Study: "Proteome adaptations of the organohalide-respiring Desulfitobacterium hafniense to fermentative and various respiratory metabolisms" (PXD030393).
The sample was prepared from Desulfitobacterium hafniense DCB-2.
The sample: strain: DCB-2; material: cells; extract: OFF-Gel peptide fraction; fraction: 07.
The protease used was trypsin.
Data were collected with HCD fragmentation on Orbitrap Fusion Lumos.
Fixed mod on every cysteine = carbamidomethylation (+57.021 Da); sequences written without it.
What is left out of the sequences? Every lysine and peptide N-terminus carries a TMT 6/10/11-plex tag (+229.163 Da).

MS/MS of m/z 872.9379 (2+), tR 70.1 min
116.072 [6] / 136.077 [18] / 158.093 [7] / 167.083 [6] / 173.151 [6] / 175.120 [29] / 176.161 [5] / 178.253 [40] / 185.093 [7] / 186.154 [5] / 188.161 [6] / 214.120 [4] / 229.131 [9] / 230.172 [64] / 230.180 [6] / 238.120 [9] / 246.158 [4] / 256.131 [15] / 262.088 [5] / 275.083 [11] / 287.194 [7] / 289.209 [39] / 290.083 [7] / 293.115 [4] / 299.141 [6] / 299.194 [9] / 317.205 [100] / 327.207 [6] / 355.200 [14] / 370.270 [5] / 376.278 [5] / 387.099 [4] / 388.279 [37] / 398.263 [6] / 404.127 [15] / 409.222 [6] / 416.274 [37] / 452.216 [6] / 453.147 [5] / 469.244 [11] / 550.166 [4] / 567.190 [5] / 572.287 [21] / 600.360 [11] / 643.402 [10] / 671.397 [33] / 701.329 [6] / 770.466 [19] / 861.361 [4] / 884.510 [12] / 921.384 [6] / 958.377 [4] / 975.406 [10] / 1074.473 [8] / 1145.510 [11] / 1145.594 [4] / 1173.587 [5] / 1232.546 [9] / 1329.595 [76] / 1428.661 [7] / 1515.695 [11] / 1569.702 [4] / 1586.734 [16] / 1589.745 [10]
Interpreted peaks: y1 +R at 175.120 | y2 +A at 246.158 | y3 +Y at 409.222 | y4 +Y at 572.287 | y5 +E at 701.329 | y6 +C at 861.361 | y7 +N at 975.406 | y8 +V at 1074.473 | y9 +A at 1145.510 | y10 +S at 1232.546 | y11 +P at 1329.595 | y12 +V at 1428.661 | b1 +S at 317.205 | b2 +V at 416.274 | b4 +PS at 600.360 | b5 +A at 671.397 | b6 +V at 770.466 | b7 +N at 884.510 | b9 +CE at 1173.587 | y1-NH3 at 158.093 | y2-NH3 at 229.131 | y7-NH3 at 958.377 | b2-H2O at 398.263 | a1 at 289.209 | a2 at 388.279 | a5 at 643.402 | a9 at 1145.594 | internal PS-H2O at 167.083 | internal PS at 185.093 | internal VN at 214.120 | internal PSA-H2O at 238.120 | internal PSA at 256.131 | internal CE-CO at 262.088 | internal NC at 275.083 | internal CE at 290.083 | internal EY at 293.115 | internal VPSA at 355.200 | internal NCE at 404.127 | internal CEY at 453.147 | internal PSAVN at 469.244 | internal NCEY at 567.190 | Imm-Y at 136.077 | whole tag at 230.172
Sequences that fit:
- SVPSAVNCEYYAR	high
Modifications: only the fixed ones; Elemental formula: C73[13C]4H118N19[15N]O24S; Monoisotopic mass: 1743.8453 Da; Explained intensity: 81%; Backbone bonds with an ion: 12 of 12; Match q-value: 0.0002; Taxon: Desulfitobacterium hafniense; Order not fixed by the main ion series: none